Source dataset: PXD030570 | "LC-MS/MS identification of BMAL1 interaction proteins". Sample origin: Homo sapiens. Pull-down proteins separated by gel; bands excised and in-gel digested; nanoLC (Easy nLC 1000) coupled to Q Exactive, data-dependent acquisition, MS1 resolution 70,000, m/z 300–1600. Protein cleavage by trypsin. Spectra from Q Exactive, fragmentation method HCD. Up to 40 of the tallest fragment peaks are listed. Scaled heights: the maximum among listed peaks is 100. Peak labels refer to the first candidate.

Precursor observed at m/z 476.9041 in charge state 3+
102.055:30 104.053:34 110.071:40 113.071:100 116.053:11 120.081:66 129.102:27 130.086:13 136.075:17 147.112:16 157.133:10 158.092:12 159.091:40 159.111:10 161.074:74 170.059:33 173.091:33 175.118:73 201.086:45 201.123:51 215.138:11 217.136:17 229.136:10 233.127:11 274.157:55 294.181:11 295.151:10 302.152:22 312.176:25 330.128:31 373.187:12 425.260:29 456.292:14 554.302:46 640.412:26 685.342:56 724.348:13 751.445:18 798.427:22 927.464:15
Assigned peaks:
  175.118 y1 +R
  312.176 y2 +H
  425.260 y3 +I
  554.302 y4 +E
  685.342 y5 +M
  798.427 y6 +I
  927.464 y7 +E
  302.152 b2 +[+57.0215]-MI
  373.187 b3 +A
  158.092 y1-NH3
  295.151 y2-NH3
  161.074 a1
  274.157 a2
  173.091 AE-CO internal
  201.086 AE internal
  330.128 AEE internal
  102.055 imm E
  104.053 imm M
  110.071 imm H
Ranked matches:
1. [+57.0215]-MIAEEIMEIHR [65%]
Observed mass: 1427.690 Da